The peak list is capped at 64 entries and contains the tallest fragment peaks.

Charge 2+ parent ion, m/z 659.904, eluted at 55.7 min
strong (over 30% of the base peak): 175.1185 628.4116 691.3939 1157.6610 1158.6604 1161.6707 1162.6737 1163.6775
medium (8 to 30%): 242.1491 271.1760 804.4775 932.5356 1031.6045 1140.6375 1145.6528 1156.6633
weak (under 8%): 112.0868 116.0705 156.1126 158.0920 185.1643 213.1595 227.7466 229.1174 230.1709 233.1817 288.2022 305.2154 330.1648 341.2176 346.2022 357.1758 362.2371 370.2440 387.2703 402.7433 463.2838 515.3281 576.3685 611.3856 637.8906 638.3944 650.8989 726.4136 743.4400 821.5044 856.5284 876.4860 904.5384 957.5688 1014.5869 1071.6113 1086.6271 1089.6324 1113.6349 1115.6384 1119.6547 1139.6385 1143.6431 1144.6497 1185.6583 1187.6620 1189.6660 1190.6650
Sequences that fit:
1. (tmtpro)-GTLDLQVIR, probability 0.99
Modifications: a TMTpro tag on the N-terminus; Formula: C52[13C]7H104N14[15N]2O17; Theoretical neutral mass: 1317.7941 Da; Share of listed intensity explained: 46%; Bond coverage: 8 of 8; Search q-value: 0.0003; Residues whose order the peaks leave open: none
Ion assignments:
y1	175.1185
y2	288.2022
y3	387.2703
y4	515.3281
y5	628.4116
y6	743.4400
y7	856.5284
y8	957.5688
b1	362.2371
b2	463.2838
b3	576.3685
b4	691.3939
b5	804.4775
b6	932.5356
b7	1031.6045
y1-NH3	158.0920
y2-NH3	271.1760
y3-NH3	370.2440
y5-NH3	611.3856
y6-NH3	726.4136
b7-NH3	1014.5869
a6	904.5384
p-H2O++	650.8989
int. VI-CO	185.1643
int. VI	213.1595
int. LD	229.1174
int. LQ	242.1491
int. TLD	330.1648
int. LQV	341.2176
int. DLQ	357.1758
immonium R-NH3	112.0868
whole tag	305.2154

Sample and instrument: The sample was prepared from Homo sapiens. Sample details: material: cells. enzyme=trypsin. Fragmented by HCD.